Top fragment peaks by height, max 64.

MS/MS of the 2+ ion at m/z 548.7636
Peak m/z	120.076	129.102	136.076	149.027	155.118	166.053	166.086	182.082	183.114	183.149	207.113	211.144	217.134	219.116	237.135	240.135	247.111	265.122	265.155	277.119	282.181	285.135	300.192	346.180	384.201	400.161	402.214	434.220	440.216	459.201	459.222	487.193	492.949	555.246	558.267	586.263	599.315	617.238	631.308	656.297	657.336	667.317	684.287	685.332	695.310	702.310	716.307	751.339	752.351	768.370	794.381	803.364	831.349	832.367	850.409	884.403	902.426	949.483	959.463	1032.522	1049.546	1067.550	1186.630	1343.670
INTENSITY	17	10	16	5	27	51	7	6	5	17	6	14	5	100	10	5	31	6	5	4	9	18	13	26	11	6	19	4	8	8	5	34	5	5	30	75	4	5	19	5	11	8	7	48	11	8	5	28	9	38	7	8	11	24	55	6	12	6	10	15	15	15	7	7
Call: M(+15.99)VVSDFHVF
Confidence: near certain
Alternative assignments: none in contention
Mods: oxidation on M1
Formula: C51H73N11O14S
Share of listed intensity explained: 43%
Organism: Homo sapiens
Precursor neutral mass: 1095.513 Da
Order not shown by the fragments: S4-F6
Labelled peaks:
  219.12 a2
  850.41 y7
  768.37 b7-CH4SO
  487.19 SDFH internal
  247.11 b2
  751.34 y6
  346.18 b3
  832.37 b7
  631.31 b6-CH4SO
  402.21 y3
  695.31 b6
  384.20 y3-H2O
  282.18 b3-CH4SO
  667.32 a6
  166.09 y1
  400.16 DFH internal
  949.48 y8
  183.11 b2-CH4SO
  265.16 y2

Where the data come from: Organism(s): Homo sapiens. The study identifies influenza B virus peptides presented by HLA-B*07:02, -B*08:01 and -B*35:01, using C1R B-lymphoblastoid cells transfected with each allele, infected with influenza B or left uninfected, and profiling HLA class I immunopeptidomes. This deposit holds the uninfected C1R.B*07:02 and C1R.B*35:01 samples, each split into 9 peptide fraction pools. Recorded for this sample: strain: C1R.B*35:01; material: B-lymphoblastoid cells; genotype: transfected with HLA-B*35:01; treatment: uninfected; extract: HLA class I peptides immunopurified with W6/32 antibody; fraction: pool 3. Note that the peptides were measured with no protease digestion. The instrument was Q Exactive.